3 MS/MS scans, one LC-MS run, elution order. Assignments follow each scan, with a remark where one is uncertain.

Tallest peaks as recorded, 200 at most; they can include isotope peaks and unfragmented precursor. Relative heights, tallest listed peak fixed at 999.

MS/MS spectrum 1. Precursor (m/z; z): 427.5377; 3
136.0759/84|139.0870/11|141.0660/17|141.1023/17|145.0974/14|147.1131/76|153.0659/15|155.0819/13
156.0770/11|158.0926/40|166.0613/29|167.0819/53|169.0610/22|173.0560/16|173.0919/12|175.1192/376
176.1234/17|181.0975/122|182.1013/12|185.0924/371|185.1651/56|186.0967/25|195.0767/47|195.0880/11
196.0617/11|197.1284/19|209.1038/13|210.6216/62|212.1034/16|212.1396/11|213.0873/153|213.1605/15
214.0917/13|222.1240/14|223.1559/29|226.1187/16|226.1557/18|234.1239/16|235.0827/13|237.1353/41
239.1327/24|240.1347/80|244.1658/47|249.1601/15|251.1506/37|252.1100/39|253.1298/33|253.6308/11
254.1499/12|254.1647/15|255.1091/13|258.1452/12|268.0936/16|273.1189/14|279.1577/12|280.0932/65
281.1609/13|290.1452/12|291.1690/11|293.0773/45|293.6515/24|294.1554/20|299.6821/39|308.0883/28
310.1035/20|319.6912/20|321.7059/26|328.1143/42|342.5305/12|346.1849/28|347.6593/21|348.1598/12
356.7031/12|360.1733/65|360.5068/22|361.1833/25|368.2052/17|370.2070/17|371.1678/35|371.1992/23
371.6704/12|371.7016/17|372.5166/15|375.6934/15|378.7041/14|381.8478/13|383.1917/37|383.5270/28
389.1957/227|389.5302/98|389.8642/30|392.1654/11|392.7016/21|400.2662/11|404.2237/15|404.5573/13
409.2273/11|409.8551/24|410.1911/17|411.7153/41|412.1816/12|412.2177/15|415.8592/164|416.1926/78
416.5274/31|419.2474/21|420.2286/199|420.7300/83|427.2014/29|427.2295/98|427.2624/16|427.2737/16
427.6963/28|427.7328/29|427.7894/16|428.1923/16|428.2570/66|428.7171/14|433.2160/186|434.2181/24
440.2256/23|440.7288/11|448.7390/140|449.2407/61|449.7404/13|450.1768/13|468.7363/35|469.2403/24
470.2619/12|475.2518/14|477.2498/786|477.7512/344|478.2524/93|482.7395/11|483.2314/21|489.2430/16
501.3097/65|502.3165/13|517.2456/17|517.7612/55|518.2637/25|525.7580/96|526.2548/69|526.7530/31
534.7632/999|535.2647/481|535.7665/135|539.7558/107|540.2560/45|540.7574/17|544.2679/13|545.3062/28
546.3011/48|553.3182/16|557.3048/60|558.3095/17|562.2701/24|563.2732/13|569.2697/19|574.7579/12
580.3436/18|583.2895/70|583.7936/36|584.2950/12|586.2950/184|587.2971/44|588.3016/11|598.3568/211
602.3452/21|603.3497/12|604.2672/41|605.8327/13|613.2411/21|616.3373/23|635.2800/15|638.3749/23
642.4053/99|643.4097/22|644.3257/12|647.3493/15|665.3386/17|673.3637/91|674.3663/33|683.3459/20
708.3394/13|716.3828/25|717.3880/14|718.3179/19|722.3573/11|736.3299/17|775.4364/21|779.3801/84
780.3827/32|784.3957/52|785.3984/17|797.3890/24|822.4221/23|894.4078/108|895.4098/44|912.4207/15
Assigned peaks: 155.0819 (internal GP), 158.0926 (y1-NH3), 173.0560 (internal DG), 175.1192 (y1), 176.1234 (y1 M+1), 181.0975 (y3^2), 185.0924 (a2), 186.0967 (a2 M+1), 195.0767 (b2-H2O), 212.1034 (internal GGP), 213.0873 (b2), 214.0917 (b2 M+1), 226.1187 (internal PQ), 273.1189 (y2-NH3), 290.1452 (y2), 293.6515 (y5^2), 310.1035 (b3-H2O), 328.1143 (b3), 361.1833 (y3), 368.2052 (internal GGPR), 389.1957 (y11^3), 389.5302 (y11^3 M+1), 389.8642 (y11^3 M+2), 411.7153 (y7-NH3^2), 412.1816 (internal PQAD), 412.2177 (y7-NH3^2 M+1), 420.2286 (y7^2), 420.7300 (y7^2 M+1), 440.2256 (y8-NH3^2), 440.7288 (y8-NH3^2 M+1), 448.7390 (y8^2), 449.2407 (y8^2 M+1), 449.7404 (y8^2 M+2), 468.7363 (y9-NH3^2), 469.2403 (y9-NH3^2 M+1), 477.2498 (y9^2), 477.7512 (y9^2 M+1), 478.2524 (y9^2 M+2), 489.2430 (y4), 525.7580 (y10-H2O^2), 526.2548 (y10-H2O^2 M+1), 526.7530 (y10-H2O^2 M+2), 534.7632 (y10^2), 535.2647 (y10^2 M+1), 535.7665 (y10^2 M+2), 569.2697 (y5-NH3), 583.2895 (y11^2), 583.7936 (y11^2 M+1), 584.2950 (y11^2 M+2), 586.2950 (y5), 587.2971 (y5 M+1), 588.3016 (y5 M+2), 665.3386 (internal PRPQAD), 822.4221 (y7-NH3)
Proposed peptide: DPDGGPRPQADR (0.99)

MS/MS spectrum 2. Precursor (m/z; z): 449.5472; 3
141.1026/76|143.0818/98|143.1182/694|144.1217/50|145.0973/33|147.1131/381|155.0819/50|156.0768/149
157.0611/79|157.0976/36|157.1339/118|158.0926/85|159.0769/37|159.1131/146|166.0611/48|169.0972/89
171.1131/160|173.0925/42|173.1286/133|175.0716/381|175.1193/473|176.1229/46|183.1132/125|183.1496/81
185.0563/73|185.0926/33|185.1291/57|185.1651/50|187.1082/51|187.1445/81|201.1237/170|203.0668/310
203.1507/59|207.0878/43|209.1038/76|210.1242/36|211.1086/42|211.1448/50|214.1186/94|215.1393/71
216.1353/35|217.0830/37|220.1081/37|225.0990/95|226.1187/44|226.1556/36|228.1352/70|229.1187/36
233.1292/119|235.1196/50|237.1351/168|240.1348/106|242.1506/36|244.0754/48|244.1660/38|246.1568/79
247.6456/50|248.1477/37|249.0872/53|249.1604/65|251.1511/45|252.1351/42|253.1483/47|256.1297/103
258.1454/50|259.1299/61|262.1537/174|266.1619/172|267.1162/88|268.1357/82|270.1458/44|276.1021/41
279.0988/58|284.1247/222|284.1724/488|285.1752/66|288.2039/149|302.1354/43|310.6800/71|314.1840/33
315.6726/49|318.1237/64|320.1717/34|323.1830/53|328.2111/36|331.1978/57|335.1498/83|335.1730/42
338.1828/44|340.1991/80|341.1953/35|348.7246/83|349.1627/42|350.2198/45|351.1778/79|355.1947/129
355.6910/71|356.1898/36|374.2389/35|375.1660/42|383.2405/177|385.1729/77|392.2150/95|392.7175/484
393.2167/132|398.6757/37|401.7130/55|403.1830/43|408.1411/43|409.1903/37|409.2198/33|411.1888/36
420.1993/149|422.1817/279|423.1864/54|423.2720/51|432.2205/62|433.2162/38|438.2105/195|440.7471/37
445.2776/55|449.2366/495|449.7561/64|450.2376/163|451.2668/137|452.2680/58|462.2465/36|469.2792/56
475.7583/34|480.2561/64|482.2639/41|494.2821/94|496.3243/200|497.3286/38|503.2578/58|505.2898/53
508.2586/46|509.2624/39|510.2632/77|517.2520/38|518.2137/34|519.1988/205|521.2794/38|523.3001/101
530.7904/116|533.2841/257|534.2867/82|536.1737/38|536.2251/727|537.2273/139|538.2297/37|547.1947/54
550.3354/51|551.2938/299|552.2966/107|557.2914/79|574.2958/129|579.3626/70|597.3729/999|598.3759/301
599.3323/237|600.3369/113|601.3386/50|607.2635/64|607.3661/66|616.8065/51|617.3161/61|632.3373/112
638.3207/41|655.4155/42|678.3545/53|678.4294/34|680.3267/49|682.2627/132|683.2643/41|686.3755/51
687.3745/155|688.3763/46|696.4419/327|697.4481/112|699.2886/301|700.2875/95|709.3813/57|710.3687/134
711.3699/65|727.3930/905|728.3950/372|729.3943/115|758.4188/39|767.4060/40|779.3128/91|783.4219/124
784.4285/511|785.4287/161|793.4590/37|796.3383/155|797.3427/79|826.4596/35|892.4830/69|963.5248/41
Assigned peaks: 143.0818 (b2), 158.0926 (y1-NH3), 175.1193 (y1), 176.1229 (y1 M+1), 214.1186 (b3), 315.6726 (b7-H2O^2), 318.1237 (y2-NH3), 320.1717 (internal HSI-H2O), 323.1830 (a4), 335.1498 (y2), 338.1828 (internal HSI), 351.1778 (b4), 375.1660 (internal PYN), 398.6757 (y6^2), 409.2198 (internal AHSI), 420.1993 (b5-H2O), 422.1817 (y3), 423.1864 (y3 M+1), 438.2105 (b5), 518.2137 (y4-H2O), 519.1988 (y4-NH3), 523.3001 (a6), 533.2841 (b6-H2O), 534.2867 (b6-H2O M+1), 536.2251 (y4), 537.2273 (y4 M+1), 538.2297 (y4 M+2), 551.2938 (b6), 552.2966 (b6 M+1), 682.2627 (y5-NH3), 683.2643 (y5-NH3 M+1), 699.2886 (y5), 700.2875 (y5 M+1), 779.3128 (y6-NH3), 796.3383 (y6), 797.3427 (y6 M+1)
Proposed peptide: AAAHSIPYNSC(cam)R (0.99)

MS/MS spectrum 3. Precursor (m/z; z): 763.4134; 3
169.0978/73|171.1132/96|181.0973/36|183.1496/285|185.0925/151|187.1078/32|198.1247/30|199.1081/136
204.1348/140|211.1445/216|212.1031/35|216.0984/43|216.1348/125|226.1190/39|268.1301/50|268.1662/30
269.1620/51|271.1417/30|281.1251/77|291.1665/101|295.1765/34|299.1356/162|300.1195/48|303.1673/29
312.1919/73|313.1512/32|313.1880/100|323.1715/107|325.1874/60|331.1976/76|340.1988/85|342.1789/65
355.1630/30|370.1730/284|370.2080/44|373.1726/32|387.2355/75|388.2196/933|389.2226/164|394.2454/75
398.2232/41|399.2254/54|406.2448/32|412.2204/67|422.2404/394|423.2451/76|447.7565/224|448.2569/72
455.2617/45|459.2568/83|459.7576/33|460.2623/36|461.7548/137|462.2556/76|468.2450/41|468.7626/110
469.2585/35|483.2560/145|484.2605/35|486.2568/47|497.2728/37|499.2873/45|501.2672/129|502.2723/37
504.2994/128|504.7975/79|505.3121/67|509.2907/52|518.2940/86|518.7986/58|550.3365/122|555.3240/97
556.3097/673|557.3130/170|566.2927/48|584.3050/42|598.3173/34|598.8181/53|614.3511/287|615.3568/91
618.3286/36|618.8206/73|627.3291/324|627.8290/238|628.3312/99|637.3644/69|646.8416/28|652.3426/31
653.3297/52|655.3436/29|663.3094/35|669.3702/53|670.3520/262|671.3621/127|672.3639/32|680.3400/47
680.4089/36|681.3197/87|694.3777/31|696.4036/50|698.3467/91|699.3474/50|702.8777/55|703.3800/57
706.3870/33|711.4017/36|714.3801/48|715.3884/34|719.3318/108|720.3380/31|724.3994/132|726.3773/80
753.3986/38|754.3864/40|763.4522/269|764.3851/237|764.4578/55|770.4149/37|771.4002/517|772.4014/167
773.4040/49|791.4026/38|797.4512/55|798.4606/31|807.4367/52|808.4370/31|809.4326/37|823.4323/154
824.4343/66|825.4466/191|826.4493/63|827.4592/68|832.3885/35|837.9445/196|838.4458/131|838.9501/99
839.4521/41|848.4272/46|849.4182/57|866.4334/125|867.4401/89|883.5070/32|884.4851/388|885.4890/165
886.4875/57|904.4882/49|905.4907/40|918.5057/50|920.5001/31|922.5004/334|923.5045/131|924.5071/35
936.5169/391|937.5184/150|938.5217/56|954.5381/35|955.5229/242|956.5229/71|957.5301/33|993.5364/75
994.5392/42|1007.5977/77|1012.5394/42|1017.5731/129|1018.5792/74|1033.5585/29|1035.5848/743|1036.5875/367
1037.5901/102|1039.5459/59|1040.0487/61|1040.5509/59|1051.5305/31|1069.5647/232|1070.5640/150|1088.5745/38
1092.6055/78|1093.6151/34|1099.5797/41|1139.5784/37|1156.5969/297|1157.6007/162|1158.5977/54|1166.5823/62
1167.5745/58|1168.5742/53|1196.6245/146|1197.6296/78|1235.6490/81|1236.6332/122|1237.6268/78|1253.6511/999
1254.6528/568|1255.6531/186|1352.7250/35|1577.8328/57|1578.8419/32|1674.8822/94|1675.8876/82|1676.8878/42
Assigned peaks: no assignments
Proposed peptide: unassigned

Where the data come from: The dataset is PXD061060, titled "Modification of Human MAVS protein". The sample originates from Homo sapiens. Sample conditions: strain: HEK293; material: immunoprecipitated MAVS protein gel band; genotype: MAVS overexpression (plasmid transfection); time: 24 h after transfection; extract: MAVS immunoprecipitation, in-gel trypsin digest. Digestion enzyme: trypsin. MS/MS on Orbitrap Exploris 480, fragmentation by HCD.